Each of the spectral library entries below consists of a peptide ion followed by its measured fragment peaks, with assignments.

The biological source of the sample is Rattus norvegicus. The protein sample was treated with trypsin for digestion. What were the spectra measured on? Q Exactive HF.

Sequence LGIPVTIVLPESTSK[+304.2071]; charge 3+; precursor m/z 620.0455
(120.0807 18)|(136.0757 13)|(169.1335 25) (int(PV-28))|(197.1284 18) (int(PV))|(199.1077 29) (int(PE-28))|(215.1390 12) (int(TI))|(227.1026 39) (int(PE))|(230.1701 8)|(280.1658 25) (int(PVT-18))|(296.1241 15) (int(PES-18))|
(298.1761 32) (int(PVT))|(305.2144 8) (whole tag)|(314.1347 13) (int(PES))|(314.2069 15) (int(VTI))|(367.2339 11) (int(GIPV))|(383.2657 13)|(393.2499 22)|(411.2606 37) (int(IPVT))|(451.3199 67) (y1)|(492.3192 9)|
(510.3286 41) (int(PVTIV))|(538.3520 100) (y2)|(563.3577 12) (b6-18)|(581.3651 12) (b6)|(599.3516 9)|(605.4023 11)|(623.4127 29) (int(PVTIVL))|(639.3997 35) (y3)|(680.4344 13)|(690.4105 28)|
(694.4501 10) (b7)|(726.4319 55) (y4)|(727.4111 12)|(793.5184 14) (b8)|(837.4637 9) (y5-18)|(855.4743 19) (y5)|(916.5057 36)|(934.5168 23) (y6-18)|(952.5270 79) (y6)|(1065.6117 13) (y7)
Posterior probability: 0.99

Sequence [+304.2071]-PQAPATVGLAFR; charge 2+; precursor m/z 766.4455
(110.0713 2)|(120.0808 2) (Imm-F)|(175.1190 6) (y1)|(230.1703 4)|(233.1804 3)|(305.1610 2) (y2-17)|(305.2145 6) (whole tag)|(420.2414 2)|(451.3198 2)|(502.3308 3) (a2)|
(530.3259 10) (b2)|(563.3301 3) (y5)|(573.3682 4) (a3)|(601.3632 13) (b3)|(662.3986 2) (y6)|(744.4362 2)|(763.4456 2) (y7)|(769.4527 2) (b5)|(870.5016 4) (b6)|(914.5098 3) (y9-17)|
(931.5359 27) (y9)|(1002.5737 11) (y10)|(1026.5912 4) (b8)|(1130.6324 5) (y11)|(1227.6854 12)|(1281.6975 2)|(1284.7068 2)|(1299.7194 6)|(1302.7292 7)|(1326.7316 3)|
(1332.7460 3)|(1353.7306 8)|(1358.7476 14)|(1370.7545 94)|(1376.7734 100)|(1399.7509 5)|(1402.7620 3)|(1405.7708 2)|(1514.8650 3)|(1531.8918 86) (precursor)
Posterior probability: 0.90